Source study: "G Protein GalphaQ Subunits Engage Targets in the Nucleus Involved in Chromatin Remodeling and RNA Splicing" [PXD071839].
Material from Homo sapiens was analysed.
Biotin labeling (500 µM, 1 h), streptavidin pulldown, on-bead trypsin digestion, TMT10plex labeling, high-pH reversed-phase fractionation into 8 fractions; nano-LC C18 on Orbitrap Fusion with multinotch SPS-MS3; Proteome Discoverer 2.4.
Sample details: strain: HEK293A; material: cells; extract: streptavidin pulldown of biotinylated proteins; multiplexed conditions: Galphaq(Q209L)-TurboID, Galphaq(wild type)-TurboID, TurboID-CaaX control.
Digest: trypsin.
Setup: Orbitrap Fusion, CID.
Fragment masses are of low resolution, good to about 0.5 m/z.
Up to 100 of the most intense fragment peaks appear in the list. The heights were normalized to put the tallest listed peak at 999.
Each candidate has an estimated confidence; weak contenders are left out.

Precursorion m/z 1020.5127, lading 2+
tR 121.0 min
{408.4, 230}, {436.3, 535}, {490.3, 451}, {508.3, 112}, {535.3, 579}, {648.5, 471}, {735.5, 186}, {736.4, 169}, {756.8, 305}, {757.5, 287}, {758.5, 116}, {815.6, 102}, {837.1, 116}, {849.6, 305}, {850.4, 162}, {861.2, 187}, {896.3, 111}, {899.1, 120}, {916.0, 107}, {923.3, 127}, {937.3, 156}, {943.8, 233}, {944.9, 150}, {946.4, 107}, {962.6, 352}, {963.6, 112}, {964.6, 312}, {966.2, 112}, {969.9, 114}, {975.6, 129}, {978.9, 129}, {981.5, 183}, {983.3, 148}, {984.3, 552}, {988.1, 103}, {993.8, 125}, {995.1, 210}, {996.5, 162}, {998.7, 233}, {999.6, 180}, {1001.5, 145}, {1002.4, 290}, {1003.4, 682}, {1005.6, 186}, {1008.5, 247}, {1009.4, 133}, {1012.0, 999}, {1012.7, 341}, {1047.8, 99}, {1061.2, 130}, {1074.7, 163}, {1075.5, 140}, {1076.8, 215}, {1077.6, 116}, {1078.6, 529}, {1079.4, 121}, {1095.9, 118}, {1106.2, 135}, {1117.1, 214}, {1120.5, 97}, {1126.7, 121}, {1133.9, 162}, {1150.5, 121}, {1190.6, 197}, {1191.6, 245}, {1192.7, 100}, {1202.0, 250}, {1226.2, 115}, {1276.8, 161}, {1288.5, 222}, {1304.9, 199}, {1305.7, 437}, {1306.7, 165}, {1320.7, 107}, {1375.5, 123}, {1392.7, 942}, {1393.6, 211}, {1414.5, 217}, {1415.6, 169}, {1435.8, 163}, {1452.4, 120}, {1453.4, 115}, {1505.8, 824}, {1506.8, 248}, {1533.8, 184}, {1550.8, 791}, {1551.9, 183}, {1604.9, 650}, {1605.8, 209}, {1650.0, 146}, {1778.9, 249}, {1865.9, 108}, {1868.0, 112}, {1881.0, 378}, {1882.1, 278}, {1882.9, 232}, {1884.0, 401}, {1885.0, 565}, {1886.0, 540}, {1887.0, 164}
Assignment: [TMTpro]-MVLSNLNNNMDVESR (0.99)
PTMs: a TMTpro tag on the N-terminus
Chemical formula: C77[13C]7H143N23[15N]2O29S2
Precursor error: +0.4 ppm
Intensity explained: 49%
Cleavages seen: 14 of 14
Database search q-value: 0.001
Protein match: Protein transport protein Sec16A (SEC16A, O15027)
Protein's organism: Homo sapiens
Order not shown by the fragments: none
Labelled peaks: 408.4 = a1, 436.3 = b1, 490.3 = y4, 535.3 = b2, 648.5 = b3, 735.5 = b4, 849.6 = b5, 850.4 = y7, 962.6 = b6, 963.6 = b6 M+1, 964.6 = y8, 1012.0 = precursor-H2O++, 1076.8 = b7, 1078.6 = y9, 1079.4 = y9 M+1, 1190.6 = b8, 1191.6 = y10, 1192.7 = y10 M+1, 1276.8 = a9, 1304.9 = b9, 1305.7 = y11, 1306.7 = y11 M+1, 1392.7 = y12, 1393.6 = y12 M+1, 1435.8 = b10, 1505.8 = y13, 1506.8 = y13 M+1, 1533.8 = b11-NH3, 1550.8 = b11, 1551.9 = b11 M+1, 1604.9 = y14, 1605.8 = y14 M+1, 1650.0 = b12, 1778.9 = b13, 1865.9 = b14